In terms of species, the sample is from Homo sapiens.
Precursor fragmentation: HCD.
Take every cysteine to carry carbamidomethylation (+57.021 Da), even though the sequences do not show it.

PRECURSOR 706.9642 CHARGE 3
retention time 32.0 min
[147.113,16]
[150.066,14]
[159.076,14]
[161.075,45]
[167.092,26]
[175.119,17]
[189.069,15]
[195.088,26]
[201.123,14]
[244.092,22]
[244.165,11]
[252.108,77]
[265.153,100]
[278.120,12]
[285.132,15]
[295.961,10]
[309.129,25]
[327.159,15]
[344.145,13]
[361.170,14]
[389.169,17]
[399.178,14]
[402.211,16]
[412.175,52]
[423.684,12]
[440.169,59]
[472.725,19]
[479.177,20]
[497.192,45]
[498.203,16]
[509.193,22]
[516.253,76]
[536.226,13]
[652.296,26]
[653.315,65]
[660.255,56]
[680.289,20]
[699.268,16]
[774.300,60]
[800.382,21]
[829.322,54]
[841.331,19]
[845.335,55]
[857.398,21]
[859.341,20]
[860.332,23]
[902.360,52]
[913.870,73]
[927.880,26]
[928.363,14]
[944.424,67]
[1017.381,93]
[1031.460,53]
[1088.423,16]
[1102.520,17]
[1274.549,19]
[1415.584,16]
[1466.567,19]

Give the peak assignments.
265.153 -> y(2) | 402.211 -> y(3) | 516.253 -> y(5) | 653.315 -> y(6) | 327.159 -> y(6)(2+) | 800.382 -> y(7) | 857.398 -> y(8) | 944.424 -> y(9) | 472.725 -> y(9)(2+) | 1031.460 -> y(10) | 1102.520 -> y(11) | 1274.549 -> y(13) | 189.069 -> b(2) | 440.169 -> b(5) | 497.192 -> b(6) | 660.255 -> b(7) | 774.300 -> b(9) | 845.335 -> b(10) | 902.360 -> b(11) | 1017.381 -> b(12) | 509.193 -> b(12)(2+) | 1088.423 -> b(13) | 1466.567 -> b(17) | 859.341 -> b(20)(2+) | 927.880 -> b(21)(2+) | 479.177 -> b(6)-H2O | 699.268 -> b(8)-H2O | 161.075 -> a(2) | 412.175 -> a(5) | 159.076 -> AS internal | 167.092 -> GH-CO internal | 195.088 -> GH internal | 244.092 -> AGD internal | 252.108 -> GGH internal | 285.132 -> FH internal | 309.129 -> GGHG internal | 389.169 -> HGGH internal | 399.178 -> GFHG internal

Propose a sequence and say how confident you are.
* GMGGHGYGGAGDASSGFHGGHFV, probability 99%

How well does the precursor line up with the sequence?
The mass error is -2.6 ppm, as the calculated m/z is 706.9660.